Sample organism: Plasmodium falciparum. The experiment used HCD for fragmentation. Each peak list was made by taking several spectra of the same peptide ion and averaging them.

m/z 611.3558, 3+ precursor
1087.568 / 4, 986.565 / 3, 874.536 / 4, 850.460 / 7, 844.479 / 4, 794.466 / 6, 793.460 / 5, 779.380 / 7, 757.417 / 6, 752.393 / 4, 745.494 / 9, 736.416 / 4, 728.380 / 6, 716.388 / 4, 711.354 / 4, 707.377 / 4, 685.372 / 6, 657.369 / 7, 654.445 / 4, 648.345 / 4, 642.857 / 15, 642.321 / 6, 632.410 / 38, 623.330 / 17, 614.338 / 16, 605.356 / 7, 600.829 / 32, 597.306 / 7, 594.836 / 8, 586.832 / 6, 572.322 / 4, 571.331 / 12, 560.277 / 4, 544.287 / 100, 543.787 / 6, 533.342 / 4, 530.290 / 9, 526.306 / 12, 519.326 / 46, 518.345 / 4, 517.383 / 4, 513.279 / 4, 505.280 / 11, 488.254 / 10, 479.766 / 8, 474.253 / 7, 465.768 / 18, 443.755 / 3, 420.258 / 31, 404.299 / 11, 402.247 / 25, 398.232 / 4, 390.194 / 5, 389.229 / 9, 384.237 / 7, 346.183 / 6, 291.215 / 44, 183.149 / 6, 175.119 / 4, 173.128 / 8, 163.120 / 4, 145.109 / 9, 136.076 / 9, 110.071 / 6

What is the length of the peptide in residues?
It contains 11 residues.

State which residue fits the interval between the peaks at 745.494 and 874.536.
Gap of 129.042 observed, consistent with residue mass 129.043 for glutamate (E).

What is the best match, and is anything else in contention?
(itraq4)-YK(itraq4)NTYEILVEK(itraq4) [99%]

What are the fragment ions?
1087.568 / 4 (b6), 986.565 / 3 (n/a), 874.536 / 4 (y6), 850.460 / 7 (n/a), 844.479 / 4 (n/a), 794.466 / 6 (n/a), 793.460 / 5 (n/a), 779.380 / 7 (n/a), 757.417 / 6 (n/a), 752.393 / 4 (n/a), 745.494 / 9 (y5), 736.416 / 4 (n/a), 728.380 / 6 (n/a), 716.388 / 4 (n/a), 711.354 / 4 (n/a), 707.377 / 4 (n/a), 685.372 / 6 (n/a), 657.369 / 7 (b8++), 654.445 / 4 (n/a), 648.345 / 4 (n/a), 642.857 / 15 (n/a), 642.321 / 6 (n/a), 632.410 / 38 (y4), 623.330 / 17 (n/a), 614.338 / 16 (n/a), 605.356 / 7 (prec-H2O+++), 600.829 / 32 (b7++), 597.306 / 7 (n/a), 594.836 / 8 (n/a), 586.832 / 6 (n/a), 572.322 / 4 (n/a), 571.331 / 12 (n/a), 560.277 / 4 (n/a), 544.287 / 100 (b6++), 543.787 / 6 (n/a), 533.342 / 4 (n/a), 530.290 / 9 (n/a), 526.306 / 12 (n/a), 519.326 / 46 (y3), 518.345 / 4 (n/a), 517.383 / 4 (n/a), 513.279 / 4 (n/a), 505.280 / 11 (n/a), 488.254 / 10 (n/a), 479.766 / 8 (b5++), 474.253 / 7 (n/a), 465.768 / 18 (n/a), 443.755 / 3 (n/a), 420.258 / 31 (y2), 404.299 / 11 (n/a), 402.247 / 25 (y2-H2O), 398.232 / 4 (b4++), 390.194 / 5 (n/a), 389.229 / 9 (b4-H2O++), 384.237 / 7 (n/a), 346.183 / 6 (n/a), 291.215 / 44 (y1), 183.149 / 6 (n/a), 175.119 / 4 (n/a), 173.128 / 8 (n/a), 163.120 / 4 (n/a), 145.109 / 9 (tag ion), 136.076 / 9 (immonium Y), 110.071 / 6 (n/a)

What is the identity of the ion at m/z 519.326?
For m/z 519.326, the assignment is y3: the last 3 residues (VEK), charge 1+.

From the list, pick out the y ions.
y1, y2, y3, y4, y5 and y6.

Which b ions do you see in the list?
b4, b5, b6, b7 and b8.